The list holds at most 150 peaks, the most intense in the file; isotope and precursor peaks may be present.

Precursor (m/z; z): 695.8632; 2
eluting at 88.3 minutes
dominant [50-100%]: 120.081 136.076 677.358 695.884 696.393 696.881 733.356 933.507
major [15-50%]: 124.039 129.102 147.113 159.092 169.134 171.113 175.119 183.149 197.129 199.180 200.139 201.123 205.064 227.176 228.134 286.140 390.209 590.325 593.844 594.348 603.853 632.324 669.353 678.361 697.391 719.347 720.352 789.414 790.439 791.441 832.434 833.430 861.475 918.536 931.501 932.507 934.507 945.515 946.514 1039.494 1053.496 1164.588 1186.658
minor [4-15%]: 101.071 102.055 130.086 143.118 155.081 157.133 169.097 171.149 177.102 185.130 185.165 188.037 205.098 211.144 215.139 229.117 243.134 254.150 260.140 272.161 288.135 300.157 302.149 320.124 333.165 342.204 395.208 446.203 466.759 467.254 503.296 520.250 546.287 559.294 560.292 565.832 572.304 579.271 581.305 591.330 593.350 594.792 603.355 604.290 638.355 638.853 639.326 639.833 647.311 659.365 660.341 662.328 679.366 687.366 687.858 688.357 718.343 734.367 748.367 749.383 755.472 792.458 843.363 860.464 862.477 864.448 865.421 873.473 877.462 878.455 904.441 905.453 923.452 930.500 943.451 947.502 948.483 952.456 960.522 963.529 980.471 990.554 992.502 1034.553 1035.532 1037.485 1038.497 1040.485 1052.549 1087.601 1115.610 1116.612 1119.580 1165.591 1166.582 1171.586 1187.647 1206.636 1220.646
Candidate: GM(+15.99)AGILIGPGFGER
ID confidence: 0.99
PTMs: oxidation on M2 | Molecular formula: C61H99N17O18S | Monoisotopic mass: 1389.7075 Da | Mass error: +3.1 ppm | Bond coverage: 7 of 13 | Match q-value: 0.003 | Source protein: CTP synthase (pyrG, A0A6N2SFB1) | Order not shown by the fragments: G1-M2, G4-I5, P9-E13
What each peak is: 102.055 immonium E, 120.081 immonium F, 175.119 y1, 205.064 b2, 446.203 b5, 559.294 b6, 593.844 y12²⁺, 594.348 y12²⁺ iso1, 662.328 y6, 719.347 y7, 720.352 y7 iso1, 832.434 y8, 833.430 y8 iso1, 945.515 y9, 946.514 y9 iso1, 1115.610 y11, 1116.612 y11 iso1, 1186.658 y12

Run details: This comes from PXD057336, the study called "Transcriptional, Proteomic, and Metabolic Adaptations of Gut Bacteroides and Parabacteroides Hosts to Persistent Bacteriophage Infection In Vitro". Protein digestion was performed with trypsin. The spectra come from Orbitrap Exploris 480, and fragmentation was by HCD.